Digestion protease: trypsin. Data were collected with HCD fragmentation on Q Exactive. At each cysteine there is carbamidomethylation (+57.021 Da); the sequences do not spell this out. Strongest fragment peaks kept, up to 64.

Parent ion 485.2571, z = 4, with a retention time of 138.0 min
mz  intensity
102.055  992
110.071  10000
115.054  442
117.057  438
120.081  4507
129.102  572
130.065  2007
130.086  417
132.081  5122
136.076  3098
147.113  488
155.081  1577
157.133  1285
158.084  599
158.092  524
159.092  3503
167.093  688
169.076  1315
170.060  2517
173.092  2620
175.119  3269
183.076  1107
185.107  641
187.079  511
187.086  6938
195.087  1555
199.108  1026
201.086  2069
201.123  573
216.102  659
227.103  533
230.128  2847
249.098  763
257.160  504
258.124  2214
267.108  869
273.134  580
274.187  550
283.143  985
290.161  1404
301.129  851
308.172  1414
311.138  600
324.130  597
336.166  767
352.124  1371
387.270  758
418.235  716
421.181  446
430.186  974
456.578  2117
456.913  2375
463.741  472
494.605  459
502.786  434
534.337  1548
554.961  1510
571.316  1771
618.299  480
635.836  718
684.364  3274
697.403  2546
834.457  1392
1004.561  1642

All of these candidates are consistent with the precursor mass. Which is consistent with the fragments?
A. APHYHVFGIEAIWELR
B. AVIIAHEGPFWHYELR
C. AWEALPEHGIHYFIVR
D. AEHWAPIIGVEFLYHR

The answer is C, AWEALPEHGIHYFIVR.

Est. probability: 99%
Peak labels:
| m/z | ion |
|---|---|
| 175.119 | y1 +R |
| 274.187 | y2 +V |
| 387.270 | y3 +I |
| 534.337 | y4 +F |
| 697.403 | y5 +Y |
| 834.457 | y6 +H |
| 1004.561 | y8 +GI |
| 502.786 | y8^2 |
| 571.316 | y9^2 +H |
| 635.836 | y10^2 +E |
| 684.364 | y11^2 +P |
| 456.578 | y11^3 |
| 258.124 | b2 +AW |
| 158.092 | y1-NH3 |
| 257.160 | y2-NH3 |
| 230.128 | a2 |
| 167.093 | internal HG-CO |
| 173.092 | internal EA-CO |
| 183.076 | internal EA-H2O |
| 195.087 | internal HG |
| 199.108 | internal PE-CO |
| 201.086 | internal EA |
| 227.103 | internal PE |
| 249.098 | internal EH-H2O |
| 267.108 | internal EH |
| 273.134 | internal HY-CO |
| 283.143 | internal YF-CO |
| 301.129 | internal HY |
| 308.172 | internal HGI |
| 311.138 | internal YF |
| 324.130 | internal EHG |
| 421.181 | internal PEHG |
| 102.055 | Imm-E |
| 110.071 | Imm-H |
| 120.081 | Imm-F |
| 136.076 | Imm-Y |
| 159.092 | Imm-W |
| 456.913 | y11^3 M+1 |